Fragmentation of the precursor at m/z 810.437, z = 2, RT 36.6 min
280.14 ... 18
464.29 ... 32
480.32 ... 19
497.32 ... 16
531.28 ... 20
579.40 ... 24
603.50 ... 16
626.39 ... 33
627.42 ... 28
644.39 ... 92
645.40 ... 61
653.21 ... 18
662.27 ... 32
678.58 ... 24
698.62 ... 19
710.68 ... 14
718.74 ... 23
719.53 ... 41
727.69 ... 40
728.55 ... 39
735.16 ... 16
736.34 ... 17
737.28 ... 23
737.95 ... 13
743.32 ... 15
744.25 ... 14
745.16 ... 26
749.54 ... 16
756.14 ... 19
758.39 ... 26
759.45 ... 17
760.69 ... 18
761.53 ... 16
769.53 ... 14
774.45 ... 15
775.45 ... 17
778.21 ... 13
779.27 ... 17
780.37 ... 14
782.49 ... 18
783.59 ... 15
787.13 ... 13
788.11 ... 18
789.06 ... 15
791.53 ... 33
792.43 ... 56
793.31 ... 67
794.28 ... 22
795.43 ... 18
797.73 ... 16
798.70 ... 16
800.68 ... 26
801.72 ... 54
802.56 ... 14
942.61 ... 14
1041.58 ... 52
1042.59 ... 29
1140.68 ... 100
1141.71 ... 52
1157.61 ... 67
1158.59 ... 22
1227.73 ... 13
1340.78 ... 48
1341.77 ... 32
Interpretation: LRDLTQNTVVSINF
How sure: 0.99
Not ruled out: none found
Modifications: none; Calculated monoisotopic mass: 1618.8679 Da; Intensity explained: 27%; Cleavages seen: 5 of 13; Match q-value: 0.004; Protein match: 5'-3' exoribonuclease 2 (XRN2, Q9H0D6); Residues: 742-755
What each peak is:
280.14	y2
579.40	y5
678.58	y6
942.61	b8
1041.58	b9
1140.68	b10
1227.73	b11
1340.78	b12
480.32	y4 or b4-H2O
801.72	p-H2O++
1042.59	b9 iso1
1141.71	b10 iso1
1341.77	b12 iso1

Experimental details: The sample was sourced from Homo sapiens. Cleaved with chymotrypsin. Acquired on Orbitrap Fusion Lumos with CID. The fragment scans are low resolution (about ±0.5 m/z).